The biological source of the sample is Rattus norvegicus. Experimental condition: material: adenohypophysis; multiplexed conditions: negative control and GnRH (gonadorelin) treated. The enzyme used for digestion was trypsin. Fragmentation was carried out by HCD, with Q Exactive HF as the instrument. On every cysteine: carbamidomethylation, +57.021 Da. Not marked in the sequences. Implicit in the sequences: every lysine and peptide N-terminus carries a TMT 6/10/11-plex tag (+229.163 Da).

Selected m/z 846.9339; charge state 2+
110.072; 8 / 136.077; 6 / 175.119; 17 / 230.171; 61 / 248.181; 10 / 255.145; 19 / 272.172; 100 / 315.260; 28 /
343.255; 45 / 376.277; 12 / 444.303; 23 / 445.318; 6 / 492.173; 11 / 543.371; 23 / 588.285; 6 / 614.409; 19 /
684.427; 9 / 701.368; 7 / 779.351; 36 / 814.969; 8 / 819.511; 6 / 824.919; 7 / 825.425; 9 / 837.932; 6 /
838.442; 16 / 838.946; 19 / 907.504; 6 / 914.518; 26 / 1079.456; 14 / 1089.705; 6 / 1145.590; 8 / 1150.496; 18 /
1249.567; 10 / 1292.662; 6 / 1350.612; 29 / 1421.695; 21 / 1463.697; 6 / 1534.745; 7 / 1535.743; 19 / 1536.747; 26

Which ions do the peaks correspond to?
m/z 175.119: y1 +R
m/z 272.172: y2 +P
m/z 779.351: y6
m/z 1079.456: y9 +GQD
m/z 1150.496: y10 +A
m/z 1249.567: y11 +V
m/z 1350.612: y12 +T
m/z 343.255: b1 +I
m/z 444.303: b2 +T
m/z 543.371: b3 +V
m/z 614.409: b4 +A
m/z 914.518: b7 +GQD
m/z 1145.590: b9 +CA
m/z 1292.662: b10 +F
m/z 1421.695: b11 +E
m/z 255.145: y2-NH3
m/z 315.260: a1
m/z 837.932: precursor-H2O^2
m/z 230.171: cleaved tag

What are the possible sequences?
ITVAGQDCAFEPR
Estimated probability: 99%

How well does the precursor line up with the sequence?
From the calculated m/z, 846.9325, an error of +1.7 ppm follows.

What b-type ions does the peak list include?
b1, b2, b3, b4, b7, b9, b10 and b11.